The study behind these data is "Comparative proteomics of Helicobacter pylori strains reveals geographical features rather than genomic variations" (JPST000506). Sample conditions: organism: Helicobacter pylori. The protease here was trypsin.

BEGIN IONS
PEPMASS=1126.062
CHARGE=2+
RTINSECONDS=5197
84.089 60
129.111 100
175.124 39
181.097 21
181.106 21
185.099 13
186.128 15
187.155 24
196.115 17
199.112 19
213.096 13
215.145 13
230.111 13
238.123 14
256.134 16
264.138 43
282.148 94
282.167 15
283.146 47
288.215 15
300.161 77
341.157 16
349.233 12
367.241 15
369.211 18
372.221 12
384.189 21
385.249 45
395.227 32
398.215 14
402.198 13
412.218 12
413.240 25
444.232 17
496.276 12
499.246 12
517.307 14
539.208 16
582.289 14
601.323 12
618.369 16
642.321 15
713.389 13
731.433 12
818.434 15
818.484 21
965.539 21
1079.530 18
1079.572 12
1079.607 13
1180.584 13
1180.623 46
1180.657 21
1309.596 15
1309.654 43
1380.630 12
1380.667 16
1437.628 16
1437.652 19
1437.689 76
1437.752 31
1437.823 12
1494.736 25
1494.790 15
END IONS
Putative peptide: DGKPTTITGAETNFSLTQTLR (firm)
Mods: none | Calculated mass: 2250.1492 Da | Explained intensity: 35% | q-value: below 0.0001 | Neutral mass: 2250.109 Da
Peak identities:
129.111	imm(R)
175.124	y1
230.111	internal TGA
283.146	b3-H2O
372.221	y3-NH3
398.215	b4
413.240	internal PTTI
499.246	b5
517.307	y4
582.289	b6-H2O
601.323	y5-NH3
618.369	y5
713.389	b7
731.433	y6
818.484	y7
965.539	y8
1079.572	y9
1180.623	y10
1309.654	y11
1380.667	y12
1437.752	y13